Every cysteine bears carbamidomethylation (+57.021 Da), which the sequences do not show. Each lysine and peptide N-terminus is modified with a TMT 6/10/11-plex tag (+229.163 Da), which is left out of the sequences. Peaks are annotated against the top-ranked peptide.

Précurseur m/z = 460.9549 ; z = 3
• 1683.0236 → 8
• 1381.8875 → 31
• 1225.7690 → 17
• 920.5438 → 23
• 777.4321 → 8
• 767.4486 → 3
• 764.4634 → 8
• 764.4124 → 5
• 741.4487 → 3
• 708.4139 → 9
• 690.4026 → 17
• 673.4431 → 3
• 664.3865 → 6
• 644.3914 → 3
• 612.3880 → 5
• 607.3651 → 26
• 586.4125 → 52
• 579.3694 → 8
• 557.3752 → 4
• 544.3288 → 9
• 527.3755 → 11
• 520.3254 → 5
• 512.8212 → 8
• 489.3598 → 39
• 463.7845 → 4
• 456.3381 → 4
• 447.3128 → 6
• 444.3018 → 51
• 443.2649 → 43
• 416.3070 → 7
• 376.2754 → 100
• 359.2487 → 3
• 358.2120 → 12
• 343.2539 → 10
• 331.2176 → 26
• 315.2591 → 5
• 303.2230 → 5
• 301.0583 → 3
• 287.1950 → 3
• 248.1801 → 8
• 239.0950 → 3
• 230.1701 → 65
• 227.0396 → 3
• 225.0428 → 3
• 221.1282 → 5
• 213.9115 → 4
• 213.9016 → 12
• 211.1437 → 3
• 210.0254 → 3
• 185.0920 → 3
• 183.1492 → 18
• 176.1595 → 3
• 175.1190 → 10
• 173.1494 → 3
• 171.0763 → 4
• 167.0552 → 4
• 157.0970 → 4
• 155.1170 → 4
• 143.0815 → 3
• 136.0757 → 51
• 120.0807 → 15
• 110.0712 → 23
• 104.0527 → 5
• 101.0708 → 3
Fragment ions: y1 = 376.2754; tag ion = 230.1701; y3 = 586.4125; b2 = 444.3018; imm. Y = 136.0757; y2 = 489.3598; b3 = 607.3651; b1 = 331.2176; int(PI-28) = 183.1492; b4-18 = 690.4026; b4 = 708.4139; a3 = 579.3694; b5-18 = 777.4321; a2 = 416.3070; a1 = 303.2230; int(SP-28) = 157.0970; y4 = 673.4431; y1-17 = 359.2487; int(SP) = 185.0920; int(PI) = 211.1437
Best candidate: TIYTSPIK (firm)
Precursor error: -0.1 ppm; Bond coverage: 7 of 7; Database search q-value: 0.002; Source protein: Superkiller complex protein 2 (SKIC2, Q15477); Organism: Homo sapiens; Precursor neutral mass: 1379.843 Da; Order not shown by the fragments: none

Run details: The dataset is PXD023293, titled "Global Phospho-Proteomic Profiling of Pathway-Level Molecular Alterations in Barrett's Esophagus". Organism: Homo sapiens. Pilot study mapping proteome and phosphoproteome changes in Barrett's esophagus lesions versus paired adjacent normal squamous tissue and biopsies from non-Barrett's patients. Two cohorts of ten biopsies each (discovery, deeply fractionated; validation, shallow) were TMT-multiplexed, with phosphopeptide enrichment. The sample: material: esophageal biopsy; multiplexed: Barrett's esophagus, paired adjacent normal and non-Barrett's control biopsies. The protease here was trypsin. Acquisition was done on Q Exactive HF-X. Fragment peaks have been charge-reduced to 1+ wherever their charge could be determined.